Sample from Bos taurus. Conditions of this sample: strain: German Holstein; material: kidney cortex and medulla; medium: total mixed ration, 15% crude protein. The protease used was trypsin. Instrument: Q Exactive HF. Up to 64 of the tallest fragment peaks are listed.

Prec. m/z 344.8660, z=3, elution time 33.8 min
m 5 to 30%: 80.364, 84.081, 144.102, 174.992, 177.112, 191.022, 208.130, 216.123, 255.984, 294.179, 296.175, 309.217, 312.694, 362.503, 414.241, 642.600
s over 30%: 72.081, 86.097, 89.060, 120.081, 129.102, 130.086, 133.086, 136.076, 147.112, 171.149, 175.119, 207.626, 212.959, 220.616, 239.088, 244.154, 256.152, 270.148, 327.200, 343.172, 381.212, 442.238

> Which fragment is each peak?
  147.11 y1 +K
  294.18 y2 +F
  381.21 y3 +S
  296.18 y5++ +PI
  343.17 b3 +ADR
  442.24 b4 +V
  270.15 b5++ +P
  129.10 y1-H2O
  130.09 y1-NH3
  414.24 a4
  72.08 imm V
  84.08 imm K-NH3
  86.10 imm L/I
  120.08 imm F

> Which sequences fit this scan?
ADRVPISFK 99%